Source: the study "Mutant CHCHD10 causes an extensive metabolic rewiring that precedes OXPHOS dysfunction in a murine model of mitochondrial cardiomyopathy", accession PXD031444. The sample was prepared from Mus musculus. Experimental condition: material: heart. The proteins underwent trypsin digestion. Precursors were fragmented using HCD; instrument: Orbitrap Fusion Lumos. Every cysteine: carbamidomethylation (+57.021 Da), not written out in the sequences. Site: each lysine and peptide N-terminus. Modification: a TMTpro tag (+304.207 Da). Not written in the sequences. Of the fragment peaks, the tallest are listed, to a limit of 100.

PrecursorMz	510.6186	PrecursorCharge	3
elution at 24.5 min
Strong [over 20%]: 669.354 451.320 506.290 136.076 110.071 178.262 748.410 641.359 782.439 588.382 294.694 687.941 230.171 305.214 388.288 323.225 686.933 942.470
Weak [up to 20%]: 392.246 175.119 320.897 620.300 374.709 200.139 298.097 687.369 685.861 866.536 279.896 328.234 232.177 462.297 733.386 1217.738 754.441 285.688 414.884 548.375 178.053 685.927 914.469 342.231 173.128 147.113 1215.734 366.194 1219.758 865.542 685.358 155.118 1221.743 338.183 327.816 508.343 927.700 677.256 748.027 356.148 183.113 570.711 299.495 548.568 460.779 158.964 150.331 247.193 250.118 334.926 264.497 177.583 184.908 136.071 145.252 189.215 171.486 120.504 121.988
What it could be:
* SNYICHK (99%)
Modified residues: only the fixed ones | Elemental formula: C55[13C]14H110N14[15N]4O18S | Calculated mass: 1528.8317 Da | Error: +1.5 ppm | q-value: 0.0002 | Source protein: Rho-associated protein kinase 2 (Rock2, P70336) | Order not fixed by the main ion series: none
Assigned peaks:
110.071 → Imm-H
136.076 → Imm-Y
294.694 → y2++
298.097 → CH internal
305.214 → tag ion
366.194 → y3-NH3++
374.709 → y3++
392.246 → b1
451.320 → y1
506.290 → b2
588.382 → y2
641.359 → a3
669.354 → b3
748.410 → y3
754.441 → a4
782.439 → b4
914.469 → a5
942.470 → b5